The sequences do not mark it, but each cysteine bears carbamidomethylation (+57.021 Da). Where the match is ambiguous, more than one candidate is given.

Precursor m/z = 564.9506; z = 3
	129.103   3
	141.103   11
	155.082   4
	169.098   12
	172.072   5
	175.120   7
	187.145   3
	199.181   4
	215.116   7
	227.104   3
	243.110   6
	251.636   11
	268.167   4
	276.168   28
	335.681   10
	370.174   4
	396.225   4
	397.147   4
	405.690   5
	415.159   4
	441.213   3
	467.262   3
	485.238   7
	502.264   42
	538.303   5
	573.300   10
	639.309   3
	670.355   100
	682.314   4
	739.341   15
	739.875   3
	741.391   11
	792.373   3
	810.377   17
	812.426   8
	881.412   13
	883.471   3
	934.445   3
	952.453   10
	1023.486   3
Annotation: 141.103 is int(AP-CO), 155.082 is int(PG), 169.098 is int(AP), 172.072 is b3, 175.120 is y1, 215.116 is a4, 227.104 is int(PE), 243.110 is b4, 251.636 is y4++, 268.167 is int(PGL), 276.168 is y2, 335.681 is y6++, 396.225 is int(PGLGA), 397.147 is b6-H2O, 415.159 is b6, 467.262 is int(PGLGAA), 485.238 is y4-NH3, 502.264 is y4, 573.300 is y5, 670.355 is y6, 682.314 is b9, 739.341 is b10, 741.391 is y7, 792.373 is b11-H2O, 810.377 is b11, 812.426 is y8, 881.412 is b12, 883.471 is y9, 934.445 is b13-H2O, 952.453 is b13, 1023.486 is b14
Peptide: GGGAGDPGLGAAAAPAPETR, 99%
Elemental formula: C70H113N23O26
Explained intensity: 92%
Cleavages seen: 13 of 19
From protein: Ras-related protein Rab-32 (RAB32, Q13637)
Position in protein: 3-22

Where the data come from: Origin (species): Homo sapiens. Note that fragmentation was by HCD.